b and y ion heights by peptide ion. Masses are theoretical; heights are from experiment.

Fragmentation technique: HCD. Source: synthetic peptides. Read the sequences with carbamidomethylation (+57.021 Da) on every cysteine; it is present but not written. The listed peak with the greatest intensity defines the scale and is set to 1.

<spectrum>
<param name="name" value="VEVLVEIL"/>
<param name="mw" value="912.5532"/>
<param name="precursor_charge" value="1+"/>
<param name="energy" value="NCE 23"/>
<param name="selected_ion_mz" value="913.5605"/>
<mzs>229.118 245.186 328.187 374.229 441.271 473.297 540.339 669.382 782.466</mzs>
<intensities>0.06 0.04 0.19 0.05 0.42 0.06 0.37 1.00 0.70</intensities>
<assignment>"b2" "y2" "b3" "y3" "b4" "y4" "b5" "b6" "b7"</assignment>
</spectrum>

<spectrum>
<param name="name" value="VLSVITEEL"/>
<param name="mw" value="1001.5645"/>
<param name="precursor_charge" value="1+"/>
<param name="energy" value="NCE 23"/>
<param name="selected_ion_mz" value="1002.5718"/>
<mzs>132.102 213.160 261.145 300.192 390.187 399.260 491.235 512.344 604.319 613.392 703.387 742.435 790.419 871.477 903.503</mzs>
<intensities>0.01 0.05 0.05 0.13 0.05 0.68 0.24 0.98 0.51 0.41 0.13 0.70 0.17 1.00 0.02</intensities>
<assignment>"y1" "b2" "y2" "b3" "y3" "b4" "y4" "b5" "y5" "b6" "y6" "b7" "y7" "b8" "y8"</assignment>
</spectrum>

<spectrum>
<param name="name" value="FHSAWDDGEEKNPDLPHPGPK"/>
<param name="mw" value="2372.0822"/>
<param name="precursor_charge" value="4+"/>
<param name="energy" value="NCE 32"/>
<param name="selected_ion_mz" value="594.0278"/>
<mzs>147.113 244.166 285.135 301.187 316.679 372.167 373.221 398.240 443.204 479.261 505.591 535.299 536.283 600.330 629.283 632.352 708.794 744.310 745.436 757.884 814.834 859.337 871.376 872.910 957.515 965.950 1071.558</mzs>
<intensities>0.19 0.12 0.82 0.09 0.43 0.11 0.10 0.96 0.12 0.11 0.10 0.13 0.06 0.08 0.12 1.00 0.17 0.10 0.17 0.08 0.34 0.08 0.11 0.21 0.26 0.11 0.09</intensities>
<assignment>"y1" "y2" "b2" "y3" "y6++" "b3" "y7++" "y4" "b4" "y9++" "y14+++" "y5" "y10++" "y11++" "b5" "y6" "b12++" "b6" "y7" "y14++" "b14++" "b7" "b15++" "y16++" "y9" "y17++" "y10"</assignment>
</spectrum>

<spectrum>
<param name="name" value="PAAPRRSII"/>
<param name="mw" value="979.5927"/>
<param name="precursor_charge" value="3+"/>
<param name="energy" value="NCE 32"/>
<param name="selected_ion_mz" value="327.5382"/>
<mzs>132.102 169.097 240.134 245.186 325.198 368.714 371.240 406.759 442.277 488.319 736.421 741.473</mzs>
<intensities>0.08 0.04 0.01 0.01 0.01 0.02 0.09 0.14 1.00 0.03 0.02 0.02</intensities>
<assignment>"y1" "b2" "b3" "y2" "b6++" "b7++" "y6++" "y7++" "y8++" "y4" "b7" "y6"</assignment>
</spectrum>